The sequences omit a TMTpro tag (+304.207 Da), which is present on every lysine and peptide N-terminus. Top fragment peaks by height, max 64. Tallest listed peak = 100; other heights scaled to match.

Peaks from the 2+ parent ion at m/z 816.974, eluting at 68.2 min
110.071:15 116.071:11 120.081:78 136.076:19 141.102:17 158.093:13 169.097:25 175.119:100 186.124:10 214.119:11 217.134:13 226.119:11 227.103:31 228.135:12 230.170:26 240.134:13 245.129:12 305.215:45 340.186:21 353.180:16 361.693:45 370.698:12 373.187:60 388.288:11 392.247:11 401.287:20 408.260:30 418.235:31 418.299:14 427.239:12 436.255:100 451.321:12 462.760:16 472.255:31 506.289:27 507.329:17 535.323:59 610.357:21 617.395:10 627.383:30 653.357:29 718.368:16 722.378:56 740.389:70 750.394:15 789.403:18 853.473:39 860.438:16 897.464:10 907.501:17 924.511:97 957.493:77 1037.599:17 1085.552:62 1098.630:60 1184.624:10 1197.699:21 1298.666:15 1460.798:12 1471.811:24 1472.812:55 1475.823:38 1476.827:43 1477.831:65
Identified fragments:
imm(F): 120.081
y1-NH3: 158.093
y1: 175.119
cleaved tag: 305.215
PEI internal: 340.186
PFQ internal: 373.187
y3: 401.287
a1: 408.260
b1: 436.255
VPFQ internal: 472.255
a2: 507.329
b2: 535.323
y5-NH3: 610.357
y5: 627.383
b5: 907.501
y9: 1098.630
y10: 1197.699
Possible peptides:
1. MVPFQVPEILR - very high, 99%
PTMs: only the fixed ones
Monoisotopic mass: 1631.9394 Da
Backbone bonds with an ion: 6 of 10
From protein: ATP-dependent RNA helicase DHX30 (DHX30, Q7L2E3)
Neutral mass: 1631.933 Da
Residues whose order the peaks leave open: P3-Q5, P7-E8

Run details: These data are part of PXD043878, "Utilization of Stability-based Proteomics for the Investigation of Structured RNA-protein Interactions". Derived from Homo sapiens. Sample details: strain: LNCaP; material: nuclear lysate. The protease used was trypsin. The instrument in this experiment was Orbitrap Exploris 480; ions were fragmented by HCD.